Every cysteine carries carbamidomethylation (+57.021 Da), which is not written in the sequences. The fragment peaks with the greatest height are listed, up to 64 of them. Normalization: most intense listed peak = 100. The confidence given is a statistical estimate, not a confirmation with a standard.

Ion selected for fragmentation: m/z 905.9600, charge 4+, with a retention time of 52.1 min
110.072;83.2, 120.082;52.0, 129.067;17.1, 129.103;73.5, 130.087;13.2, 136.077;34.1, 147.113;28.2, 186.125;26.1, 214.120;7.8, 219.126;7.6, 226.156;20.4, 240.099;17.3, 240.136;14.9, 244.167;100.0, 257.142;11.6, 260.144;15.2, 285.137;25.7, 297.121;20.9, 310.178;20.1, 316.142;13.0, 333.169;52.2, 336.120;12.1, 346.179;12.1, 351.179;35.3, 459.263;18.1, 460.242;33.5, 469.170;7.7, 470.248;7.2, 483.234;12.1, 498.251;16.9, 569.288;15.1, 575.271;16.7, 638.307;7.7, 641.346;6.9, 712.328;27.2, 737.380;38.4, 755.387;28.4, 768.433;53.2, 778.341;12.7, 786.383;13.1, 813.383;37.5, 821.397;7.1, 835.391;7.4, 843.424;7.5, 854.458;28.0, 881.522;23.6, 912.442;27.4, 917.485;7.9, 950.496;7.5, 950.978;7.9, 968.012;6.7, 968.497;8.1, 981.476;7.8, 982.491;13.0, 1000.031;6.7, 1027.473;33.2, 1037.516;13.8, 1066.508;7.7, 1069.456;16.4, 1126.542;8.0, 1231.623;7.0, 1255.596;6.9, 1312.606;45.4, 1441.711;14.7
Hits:
#1 VVNSFIEKENYHYVTILMKGEVDVTHDSEPK | high, 90%
Modifications: none; Theoretical neutral mass: 3619.7868 Da; Error: +6.6 ppm; Matched intensity: 53%; Bonds covered: 13 of 30; Protein match: Nucleotide triphosphate diphosphatase NUDT15 (NUDT15, Q9NV35); Protein positions: 80-110; Taxon: Homo sapiens; Stretches of unproven order: V1-K8, E9-L17, M18-K19, S28-E29
Annotation: {"y2": 244.167, "immonium H": 110.072, "y1-H2O": 129.103, "immonium F": 120.082, "y12": 1312.606, "y7": 813.383, "immonium Y": 136.077, "y4": 460.242, "y9": 1027.473, "y1": 147.113, "y8": 912.442, "y6": 712.328, "internal KG": 186.125, "y2-H2O": 226.156, "b8++": 459.263, "y5": 575.271, "internal MK": 260.144, "y1-NH3": 130.087, "y14++": 786.383, "y10": 1126.542, "internal VN": 214.120, "internal HDSE": 469.170, "y11": 1255.596}

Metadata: The sample originates from Homo sapiens. Peptides were fragmented with HCD.